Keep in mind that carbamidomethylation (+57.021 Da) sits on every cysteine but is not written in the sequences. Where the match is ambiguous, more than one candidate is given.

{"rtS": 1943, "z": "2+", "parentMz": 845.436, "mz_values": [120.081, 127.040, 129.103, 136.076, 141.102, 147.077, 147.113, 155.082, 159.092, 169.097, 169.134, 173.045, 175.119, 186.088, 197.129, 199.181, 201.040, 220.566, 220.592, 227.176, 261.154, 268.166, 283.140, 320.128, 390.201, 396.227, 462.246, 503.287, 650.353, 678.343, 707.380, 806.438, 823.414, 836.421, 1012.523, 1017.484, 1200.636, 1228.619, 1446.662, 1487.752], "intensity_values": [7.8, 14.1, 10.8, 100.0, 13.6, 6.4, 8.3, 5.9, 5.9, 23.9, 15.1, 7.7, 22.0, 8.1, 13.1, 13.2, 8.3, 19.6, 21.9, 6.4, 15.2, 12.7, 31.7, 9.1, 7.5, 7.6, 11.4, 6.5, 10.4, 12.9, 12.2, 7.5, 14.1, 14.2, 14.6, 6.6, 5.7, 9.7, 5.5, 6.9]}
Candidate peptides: {"ILGSVGEPINPETWR + a sodium ion in place of a proton (+21.982 Da) (site open)": "40%"}
Observed mass: 1688.857 Da
Marked peaks: 159.092 (imm W), 175.119 (y1), 199.181 (a2), 227.176 (b2), 462.246 (y3), 650.353 (a7), 678.343 (b7), 836.421 (parent-H2O²⁺), 1012.523 (y8), 1228.619 (b12), 1446.662 (y13-NH3)

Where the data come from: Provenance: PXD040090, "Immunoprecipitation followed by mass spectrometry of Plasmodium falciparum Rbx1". Sample: Plasmodium falciparum 3D7. Experimental condition: treatment: Myc-Trap immunoprecipitation; extract: anti-Myc immunoprecipitate eluate. The enzyme used for digestion was trypsin. The mass spectrometer used was Q Exactive HF, with HCD as the fragmentation method.